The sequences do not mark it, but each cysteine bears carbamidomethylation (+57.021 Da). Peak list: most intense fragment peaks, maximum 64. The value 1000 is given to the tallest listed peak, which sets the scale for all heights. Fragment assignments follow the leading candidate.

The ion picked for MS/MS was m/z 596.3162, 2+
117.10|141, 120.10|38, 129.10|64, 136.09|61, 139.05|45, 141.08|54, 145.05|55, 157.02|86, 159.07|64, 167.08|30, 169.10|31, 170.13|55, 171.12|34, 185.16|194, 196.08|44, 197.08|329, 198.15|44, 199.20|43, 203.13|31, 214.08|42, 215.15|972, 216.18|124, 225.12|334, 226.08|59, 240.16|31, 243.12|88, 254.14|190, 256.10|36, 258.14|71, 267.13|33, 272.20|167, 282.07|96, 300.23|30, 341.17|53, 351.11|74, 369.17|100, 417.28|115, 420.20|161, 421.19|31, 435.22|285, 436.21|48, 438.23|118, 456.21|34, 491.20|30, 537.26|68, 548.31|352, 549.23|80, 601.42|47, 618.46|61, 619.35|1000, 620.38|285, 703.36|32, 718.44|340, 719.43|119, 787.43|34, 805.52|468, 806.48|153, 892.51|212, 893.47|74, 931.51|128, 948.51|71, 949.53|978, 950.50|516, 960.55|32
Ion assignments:
ion	m/z
imm(Y)	136.09
y1-H2O	167.08
y1	185.16
a2	215.15
b2-H2O	225.12
b2	243.12
y2-H2O	254.14
y2 or a3	272.20
b3-H2O	282.07
b3	300.23
b4-H2O	369.17
y3-H2O	417.28
y3	435.22
y3 iso1	436.21
b5-H2O	456.21
y4	548.31
y4 iso1	549.23
y5-H2O	601.42
y5	619.35
y5 iso1	620.38
y6	718.44
y6 iso1	719.43
y7-H2O	787.43
y7	805.52
y7 iso1	806.48
y8	892.51
y8 iso1	893.47
y9-H2O	931.51
y9	949.53
y9 iso1	950.50
Proposed peptide: ELGSSVALYSR(+10.01)
Chance of being right: 99%
Next best: none
Mods: a heavy SILAC label on R11 | Elemental formula: C45[13C]6H84N10[15N]4O18 | Calculated mass: 1190.6171 Da | Error: +0.7 ppm | Organism: Homo sapiens | Neutral mass: 1190.618 Da

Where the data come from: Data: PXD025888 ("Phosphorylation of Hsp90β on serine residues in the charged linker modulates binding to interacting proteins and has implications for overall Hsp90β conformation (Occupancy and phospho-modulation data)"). Sample source (organism): Homo sapiens. Acquisition instrument: Orbitrap Fusion. Low-resolution MS/MS; allow 0.5 m/z on fragment masses.